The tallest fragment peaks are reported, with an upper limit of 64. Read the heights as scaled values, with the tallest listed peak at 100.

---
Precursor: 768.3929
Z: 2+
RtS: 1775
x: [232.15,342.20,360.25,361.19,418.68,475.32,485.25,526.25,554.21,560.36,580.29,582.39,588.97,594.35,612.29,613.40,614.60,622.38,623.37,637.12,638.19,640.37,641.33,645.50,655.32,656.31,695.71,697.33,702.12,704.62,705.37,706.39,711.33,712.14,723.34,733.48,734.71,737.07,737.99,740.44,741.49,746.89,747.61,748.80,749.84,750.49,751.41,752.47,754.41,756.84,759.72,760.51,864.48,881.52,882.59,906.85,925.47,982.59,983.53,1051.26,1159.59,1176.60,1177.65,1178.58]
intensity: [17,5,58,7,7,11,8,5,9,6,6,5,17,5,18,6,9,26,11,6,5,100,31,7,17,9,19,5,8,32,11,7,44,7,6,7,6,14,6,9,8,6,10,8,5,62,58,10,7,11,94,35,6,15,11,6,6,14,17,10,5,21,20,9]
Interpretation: DMIGHTIGVHDGRK 0.99
Modified residues: none | Monoisotopic mass: 1534.7674 Da | Precursor mass error: +2.5 ppm | Share of listed intensity explained: 38% | Bond coverage: 8 of 13 | Source protein: Small ribosomal subunit protein uS19 (rpsS, U1GDL4) | Protein positions: 43-56 | Organism: Cutibacterium granulosum
Ions assigned: 360.25 -> y3; 475.32 -> y4; 612.29 -> y5; 711.33 -> y6; 881.52 -> y8; 982.59 -> y9; 560.36 -> y10^2; 645.50 -> y12^2; 554.21 -> b5; 655.32 -> b6; 594.35 -> y5-H2O; 864.48 -> y8-NH3; 702.12 -> y13-H2O^2; 342.20 -> b3-H2O; 526.25 -> a5; 740.44 -> a7; 588.97 -> y11^2 or b11^2; 1176.60 -> y11 or b11; 759.72 -> precursor-H2O^2; 361.19 -> y3 isotope; 613.40 -> y5 isotope; 656.31 -> b6 isotope; 712.14 -> y6 isotope

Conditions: Sample from Cutibacterium granulosum DSM 20700. The enzyme used for digestion was trypsin. The measurements used Orbitrap Fusion Lumos as the mass spectrometer and CID for fragmentation. Fragment tolerance: 0.5 m/z.